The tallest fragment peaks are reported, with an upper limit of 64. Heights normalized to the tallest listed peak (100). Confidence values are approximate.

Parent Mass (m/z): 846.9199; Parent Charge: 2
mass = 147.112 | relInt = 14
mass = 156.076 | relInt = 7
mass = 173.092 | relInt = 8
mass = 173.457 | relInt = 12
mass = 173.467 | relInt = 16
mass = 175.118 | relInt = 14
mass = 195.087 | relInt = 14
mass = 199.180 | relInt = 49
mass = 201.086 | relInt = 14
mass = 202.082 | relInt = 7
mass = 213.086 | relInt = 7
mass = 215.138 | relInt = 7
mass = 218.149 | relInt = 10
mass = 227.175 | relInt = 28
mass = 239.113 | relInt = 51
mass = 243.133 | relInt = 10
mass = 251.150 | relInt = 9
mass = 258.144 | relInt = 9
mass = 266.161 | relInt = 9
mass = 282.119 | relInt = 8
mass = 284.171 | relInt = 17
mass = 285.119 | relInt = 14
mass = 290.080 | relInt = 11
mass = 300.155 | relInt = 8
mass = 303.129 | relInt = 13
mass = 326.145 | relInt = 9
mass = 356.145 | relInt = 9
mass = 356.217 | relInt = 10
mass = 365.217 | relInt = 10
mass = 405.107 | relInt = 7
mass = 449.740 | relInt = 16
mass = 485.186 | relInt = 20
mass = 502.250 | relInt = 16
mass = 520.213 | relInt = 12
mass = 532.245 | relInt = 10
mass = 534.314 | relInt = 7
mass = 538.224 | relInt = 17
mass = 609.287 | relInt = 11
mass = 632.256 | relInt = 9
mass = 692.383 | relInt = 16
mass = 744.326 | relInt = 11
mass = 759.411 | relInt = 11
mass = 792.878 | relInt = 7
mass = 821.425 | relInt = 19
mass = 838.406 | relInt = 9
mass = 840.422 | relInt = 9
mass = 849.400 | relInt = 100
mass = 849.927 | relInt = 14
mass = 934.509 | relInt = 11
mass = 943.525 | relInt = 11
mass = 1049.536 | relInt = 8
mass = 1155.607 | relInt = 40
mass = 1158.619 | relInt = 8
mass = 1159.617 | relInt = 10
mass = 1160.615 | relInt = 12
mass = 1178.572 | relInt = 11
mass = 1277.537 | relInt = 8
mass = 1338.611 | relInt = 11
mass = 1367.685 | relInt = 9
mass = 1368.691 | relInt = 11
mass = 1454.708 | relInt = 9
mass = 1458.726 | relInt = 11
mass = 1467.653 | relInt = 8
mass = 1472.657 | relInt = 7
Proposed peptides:
* HTSPDPDAIGSQAGLAR 90%
Theoretical neutral mass: 1691.8227 Da
Error: +1.5 ppm
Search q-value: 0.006
Neutral mass: 1691.825 Da
Fragment assignments:
* 175.118 = y1
* 239.113 = b2
* 258.144 = internal-IGS
* 300.155 = internal-DAI
* 326.145 = b3
* 520.213 = b5-H2O
* 538.224 = b5
* 609.287 = internal-PDPDAI
* 759.411 = y8
* 838.406 = parent-NH3++
* 943.525 = y10
* 1155.607 = y12
* 1367.685 = y14
* 1368.691 = y14 13C
* 1454.708 = y15

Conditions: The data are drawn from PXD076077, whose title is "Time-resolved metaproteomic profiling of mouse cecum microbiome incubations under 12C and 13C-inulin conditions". Cecal microbial cells incubated anaerobically at 37 °C in 10-fold diluted Gifu medium with 4 g/l inulin or U-13C-inulin; proteins trypsin-digested; label-free DDA LC-MS/MS on Orbitrap Fusion. The digesting enzyme was trypsin. Acquired on Orbitrap Fusion with HCD.